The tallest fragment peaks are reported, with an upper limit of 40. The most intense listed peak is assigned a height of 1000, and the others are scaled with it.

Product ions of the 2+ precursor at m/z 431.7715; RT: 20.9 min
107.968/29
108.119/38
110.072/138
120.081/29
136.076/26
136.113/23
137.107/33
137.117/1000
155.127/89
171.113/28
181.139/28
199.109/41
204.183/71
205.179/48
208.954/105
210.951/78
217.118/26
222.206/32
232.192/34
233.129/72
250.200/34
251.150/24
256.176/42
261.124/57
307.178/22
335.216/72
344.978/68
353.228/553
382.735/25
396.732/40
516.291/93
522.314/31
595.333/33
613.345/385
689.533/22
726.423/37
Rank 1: K[+8.0142]IPYPTK[+8.0142]
Match confidence: confident
Calculated mass: 861.5295 Da
Mass error: -1.2 ppm
From protein: Very-long-chain enoyl-CoA reductase (TECR, Q9NZ01)
Taxon: Homo sapiens
Precursor neutral mass: 861.528 Da
Order not shown by the fragments: none
Assignments:
- y1, 155.127
- y2, 256.176
- y3, 353.228
- y4, 516.291
- y5, 613.345
- y5++, 307.178
- y6, 726.423
- b2, 250.200
- y1-H2O, 137.117
- y3-H2O, 335.216
- y5-H2O, 595.333
- b2-H2O, 232.192
- a2, 222.206
- int PT-CO, 171.113
- int PT, 199.109
- int PY-CO, 233.129
- int PY, 261.124
- immonium Y, 136.076

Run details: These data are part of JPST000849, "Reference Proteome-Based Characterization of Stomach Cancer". The sample originates from Homo sapiens. Conditions of this sample: strain: SNU-1; material: cells; health: stomach cancer; fraction: fraction 7. The proteins were cleaved with trypsin. Acquisition details: instrument Q Exactive, fragmentation HCD.